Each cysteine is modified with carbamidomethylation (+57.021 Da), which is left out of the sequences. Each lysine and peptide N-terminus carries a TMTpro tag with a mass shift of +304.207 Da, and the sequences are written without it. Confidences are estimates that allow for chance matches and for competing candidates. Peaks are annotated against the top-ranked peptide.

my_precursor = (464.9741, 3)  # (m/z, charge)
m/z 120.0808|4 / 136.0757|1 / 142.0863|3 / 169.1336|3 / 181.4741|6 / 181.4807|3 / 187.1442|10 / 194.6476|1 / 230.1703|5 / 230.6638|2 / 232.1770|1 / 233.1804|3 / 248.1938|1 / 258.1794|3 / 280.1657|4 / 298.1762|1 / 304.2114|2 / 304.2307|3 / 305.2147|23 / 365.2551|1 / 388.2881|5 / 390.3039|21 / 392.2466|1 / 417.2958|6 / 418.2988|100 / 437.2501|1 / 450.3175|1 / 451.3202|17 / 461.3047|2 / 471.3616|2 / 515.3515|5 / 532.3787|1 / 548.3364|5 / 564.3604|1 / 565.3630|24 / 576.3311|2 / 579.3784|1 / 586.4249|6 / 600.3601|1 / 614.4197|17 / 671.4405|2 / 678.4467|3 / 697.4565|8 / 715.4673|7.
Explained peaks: {"451.32": "y1", "565.36": "y2", "678.45": "y3", "418.30": "b1", "515.35": "b2", "614.42": "b3", "715.47": "b4", "548.34": "y2-NH3", "697.46": "b4-H2O", "390.30": "a1", "586.42": "a3", "280.17": "internal PVT-H2O", "298.18": "internal PVT", "305.21": "cleaved tag"}
Putative peptide: LPVTINK (confident, 99%)
Bonds covered: 6 of 6
Observed mass: 1391.900 Da

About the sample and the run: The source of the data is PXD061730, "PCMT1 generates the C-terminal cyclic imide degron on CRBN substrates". The study's record names Homo sapiens and Mus musculus. Experimental condition: run type: fraction series; material: hippocampus; tmt channels: wild type and Crbn knockout mice (4 each); fraction: 7. Digestion: trypsin. MS2 spectra: HCD, acquired on Orbitrap Eclipse.